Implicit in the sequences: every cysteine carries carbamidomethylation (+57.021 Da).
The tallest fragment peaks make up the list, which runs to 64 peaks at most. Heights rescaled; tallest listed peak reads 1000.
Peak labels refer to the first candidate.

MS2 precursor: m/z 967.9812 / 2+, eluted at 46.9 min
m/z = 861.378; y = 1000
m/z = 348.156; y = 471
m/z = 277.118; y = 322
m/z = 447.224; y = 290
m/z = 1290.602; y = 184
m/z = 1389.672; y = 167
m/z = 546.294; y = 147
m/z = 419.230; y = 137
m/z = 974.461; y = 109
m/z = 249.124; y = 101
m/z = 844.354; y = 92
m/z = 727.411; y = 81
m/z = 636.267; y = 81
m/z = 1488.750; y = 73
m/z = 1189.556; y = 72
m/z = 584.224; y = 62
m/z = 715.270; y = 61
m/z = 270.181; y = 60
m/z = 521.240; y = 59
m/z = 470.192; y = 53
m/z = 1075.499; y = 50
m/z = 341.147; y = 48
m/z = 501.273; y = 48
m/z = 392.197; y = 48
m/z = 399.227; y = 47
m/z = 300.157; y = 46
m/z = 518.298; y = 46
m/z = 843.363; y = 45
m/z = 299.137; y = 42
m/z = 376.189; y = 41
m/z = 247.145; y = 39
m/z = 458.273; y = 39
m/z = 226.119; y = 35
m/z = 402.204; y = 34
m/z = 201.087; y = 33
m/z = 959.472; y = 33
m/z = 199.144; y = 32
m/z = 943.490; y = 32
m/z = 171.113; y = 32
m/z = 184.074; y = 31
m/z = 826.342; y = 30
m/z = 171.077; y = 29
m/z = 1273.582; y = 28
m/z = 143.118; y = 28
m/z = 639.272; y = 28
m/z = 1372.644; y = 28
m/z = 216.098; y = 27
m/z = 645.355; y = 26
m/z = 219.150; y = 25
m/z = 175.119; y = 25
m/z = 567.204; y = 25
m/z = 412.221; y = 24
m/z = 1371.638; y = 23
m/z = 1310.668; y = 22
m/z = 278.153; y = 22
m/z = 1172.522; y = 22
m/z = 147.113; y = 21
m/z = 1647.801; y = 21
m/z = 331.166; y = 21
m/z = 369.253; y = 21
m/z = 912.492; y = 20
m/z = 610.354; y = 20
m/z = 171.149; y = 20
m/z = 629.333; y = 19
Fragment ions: {"147.11": "y1", "278.15": "y2", "392.20": "y3", "521.24": "y4", "636.27": "y5", "861.38": "y7", "974.46": "y8", "1189.56": "y10", "1290.60": "y11", "1389.67": "y12", "1488.75": "y13", "277.12": "b2", "348.16": "b3", "447.22": "b4", "546.29": "b5", "843.36": "y7-H2O", "844.35": "y7-NH3", "1172.52": "y10-NH3", "1273.58": "y11-NH3", "1372.64": "y12-NH3", "943.49": "b9-H2O", "249.12": "a2", "419.23": "a4", "518.30": "a5", "959.47": "prec-NH3^2", "143.12": "int(AV-CO)", "171.11": "int(AV)", "171.15": "int(VV-CO)", "199.14": "int(VV)", "201.09": "int(EA)", "216.10": "int(TN)", "226.12": "int(PQ)", "270.18": "int(AVV)", "300.16": "int(EAV)", "341.15": "int(PQD)", "369.25": "int(AVVV)", "399.23": "int(EAVV)", "470.19": "int(PQDE)", "715.27": "int(PQDENM)"}
Candidate: FEAVVVTNTIPQDENMK
Probability: 99%
Mods: none
Formula: C84H135N21O29S
Calculated mass: 1933.9455 Da
Intensity explained: 84%
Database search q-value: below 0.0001
Stretches of unproven order: F1-E2, N8-T9, P11-Q12

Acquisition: Cleavage enzyme: trypsin. Note that fragmentation was by HCD.